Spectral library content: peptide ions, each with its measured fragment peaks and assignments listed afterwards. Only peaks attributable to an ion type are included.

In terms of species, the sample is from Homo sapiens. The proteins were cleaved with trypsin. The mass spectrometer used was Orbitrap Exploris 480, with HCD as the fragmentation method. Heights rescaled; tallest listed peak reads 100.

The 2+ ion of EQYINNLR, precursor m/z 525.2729
112.087 2 immonium R-NH3 | 136.076 67 immonium Y | 175.119 17 y(1) | 229.093 3 int NN
230.113 3 a(2) | 240.097 40 b(2)-H2O | 241.080 7 b(2)-NH3 | 249.160 15 int YI-CO
258.108 20 b(2) | 271.177 2 y(2)-NH3 | 277.157 4 int YI | 288.203 6 y(2)
315.190 3 y(5)(2+) | 385.218 2 y(3)-NH3 | 396.724 3 y(6)(2+) | 402.245 10 y(3)
403.161 17 b(3)-H2O | 421.172 2 b(3) | 499.262 9 y(4)-NH3 | 516.289 88 y(4)
612.343 4 y(5)-NH3 | 629.371 62 y(5) | 775.415 5 y(6)-NH3 | 792.435 100 y(6)
903.474 7 y(7)-NH3
Assignment confidence: 99%

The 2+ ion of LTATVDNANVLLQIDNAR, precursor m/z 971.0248
145.097 5 int TA-CO | 173.093 10 int TA | 175.120 11 y(1) | 187.145 8 a(2)
197.128 19 b(2)-H2O | 215.139 14 b(2) | 246.155 6 y(2) | 256.130 7 int TAT-H2O
268.165 22 b(3)-H2O | 274.138 6 int TAT | 316.150 4 int TVD | 327.202 5 int NVL
360.199 29 y(3) | 369.215 23 b(4)-H2O | 387.231 18 b(4) | 440.291 4 int NVLL
458.297 7 a(5) | 468.283 15 b(5)-H2O | 475.227 35 y(4) | 486.296 4 b(5)
583.315 6 b(6)-H2O | 588.312 38 y(5) | 601.320 7 b(6) | 698.345 7 b(7)-NH3
716.370 71 y(6) | 768.393 8 b(8)-H2O | 769.387 4 b(8)-NH3 | 786.394 10 b(8)
829.453 67 y(7) | 855.441 6 y(16)-NH3(2+) | 883.431 8 b(9)-NH3 | 942.535 100 y(8)
962.504 7 precursor-NH3(2+) | 981.517 7 b(10)-H2O | 982.494 5 b(10)-NH3 | 999.504 10 b(10)
1041.606 38 y(9) | 1155.650 72 y(10) | 1226.689 39 y(11) | 1340.734 37 y(12)
1438.730 8 y(13)-NH3 | 1455.763 94 y(13) | 1554.833 30 y(14) | 1655.880 8 y(15)
1726.920 9 y(16)
Assignment confidence: 99%